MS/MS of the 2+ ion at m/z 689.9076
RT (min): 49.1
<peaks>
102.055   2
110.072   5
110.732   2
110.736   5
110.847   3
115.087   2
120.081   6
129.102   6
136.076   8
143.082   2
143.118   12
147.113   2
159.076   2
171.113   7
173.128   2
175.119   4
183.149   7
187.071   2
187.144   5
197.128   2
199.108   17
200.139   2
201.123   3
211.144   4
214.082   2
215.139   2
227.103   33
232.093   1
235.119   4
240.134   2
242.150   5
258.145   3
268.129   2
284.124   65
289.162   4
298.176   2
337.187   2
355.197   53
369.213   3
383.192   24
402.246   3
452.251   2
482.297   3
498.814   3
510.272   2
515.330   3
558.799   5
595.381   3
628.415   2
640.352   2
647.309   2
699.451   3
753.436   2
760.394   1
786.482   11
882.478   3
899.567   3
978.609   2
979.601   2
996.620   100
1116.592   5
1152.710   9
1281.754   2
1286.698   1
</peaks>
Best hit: PEGVPISAILIGGR (99%)
Calculated monoisotopic mass: 1377.7980 Da
Mass error: +1.9 ppm
Share of listed intensity explained: 81%
Bonds covered: 12 of 13
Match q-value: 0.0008
Species: Acetivibrio thermocellus
Specificity: one end was not made by the enzyme
Order taken from the database: none
Explained peaks:
| m/z | ion |
|---|---|
| 102.055 | immonium E |
| 143.118 | int. IG-28 |
| 159.076 | int. SA |
| 171.113 | int. IG |
| 173.128 | int. IS-28 |
| 175.119 | y_1 |
| 183.149 | int. PI-28 |
| 187.071 | int. EG |
| 197.128 | int. VP |
| 199.108 | a_2 |
| 201.123 | int. IS |
| 211.144 | int. PI |
| 227.103 | b_2 |
| 284.124 | b_3 |
| 289.162 | y_3 |
| 298.176 | int. PIS |
| 355.197 | a_4 |
| 369.213 | int. PISA |
| 383.192 | b_4 |
| 402.246 | y_4 |
| 482.297 | int. PISAI |
| 498.814 | y_10(2+) |
| 515.330 | y_5 |
| 595.381 | int. PISAIL |
| 628.415 | y_6 |
| 699.451 | y_7 |
| 786.482 | y_8 |
| 899.567 | y_9 |
| 978.609 | y_10-18 |
| 979.601 | y_10-17 |
| 996.620 | y_10 |
| 1152.710 | y_12 |
| 1281.754 | y_13 |

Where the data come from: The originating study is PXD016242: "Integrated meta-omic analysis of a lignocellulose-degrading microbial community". Sample details: organism: SEM1b microbial consortium (Ruminiclostridium thermocellum, Coprothermobacter proteolyticus, Methanothermobacter thermautotrophicus and others); material: cells from culture; medium: spruce cellulose medium; time: 23 h. The proteins were cleaved with trypsin. The measurements used Q Exactive as the mass spectrometer and HCD for fragmentation.